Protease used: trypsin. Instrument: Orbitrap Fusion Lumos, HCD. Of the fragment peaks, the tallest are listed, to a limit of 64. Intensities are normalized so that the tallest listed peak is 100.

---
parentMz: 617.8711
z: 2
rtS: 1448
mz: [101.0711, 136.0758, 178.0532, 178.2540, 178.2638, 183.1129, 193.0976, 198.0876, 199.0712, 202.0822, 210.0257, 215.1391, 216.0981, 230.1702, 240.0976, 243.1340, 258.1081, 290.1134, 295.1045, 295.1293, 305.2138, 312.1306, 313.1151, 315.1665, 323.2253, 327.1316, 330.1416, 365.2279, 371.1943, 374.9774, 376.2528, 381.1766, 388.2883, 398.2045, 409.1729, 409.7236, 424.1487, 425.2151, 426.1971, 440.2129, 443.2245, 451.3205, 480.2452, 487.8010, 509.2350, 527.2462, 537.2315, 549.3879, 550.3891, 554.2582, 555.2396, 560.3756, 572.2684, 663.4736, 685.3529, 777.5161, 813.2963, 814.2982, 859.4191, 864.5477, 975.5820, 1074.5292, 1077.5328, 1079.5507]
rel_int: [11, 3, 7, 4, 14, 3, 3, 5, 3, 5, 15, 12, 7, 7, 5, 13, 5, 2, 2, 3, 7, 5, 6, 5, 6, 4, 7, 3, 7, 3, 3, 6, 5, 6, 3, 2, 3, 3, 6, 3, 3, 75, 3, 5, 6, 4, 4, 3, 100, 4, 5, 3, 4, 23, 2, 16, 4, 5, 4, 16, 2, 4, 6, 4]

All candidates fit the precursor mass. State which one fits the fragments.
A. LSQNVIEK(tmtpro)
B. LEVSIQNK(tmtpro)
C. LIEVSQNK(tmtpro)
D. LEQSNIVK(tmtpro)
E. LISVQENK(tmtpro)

Answer: D (LEQSNIVK(tmtpro)). In terms of matched b and y ions, the counts are 2 for A, 2 for B, 1 for C, 9 for D and 1 for E.

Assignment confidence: high, 99%
Peak labels: 550.3891 is y2 | 451.3205 is y1 | 663.4736 is y3 | 864.5477 is y5 | 777.5161 is y4 | 243.1340 is b2 | 215.1391 is a2 | 101.0711 is immonium Q | 216.0981 is int. QS | 371.1943 is b3 | 305.2138 is cleaved tag | 330.1416 is int. QSN | 240.0976 is int. EQ-H2O | 315.1665 is int. SNI | 202.0822 is int. SN | 258.1081 is int. EQ | 487.8010 is y6-H2O++ | 555.2396 is b5-NH3 | 198.0876 is int. QS-H2O | 312.1306 is int. QSN-H2O | 554.2582 is b5-H2O | 572.2684 is b5 | 443.2245 is int. QSNI | 440.2129 is b4-H2O | 685.3529 is b6 | 975.5820 is y6-NH3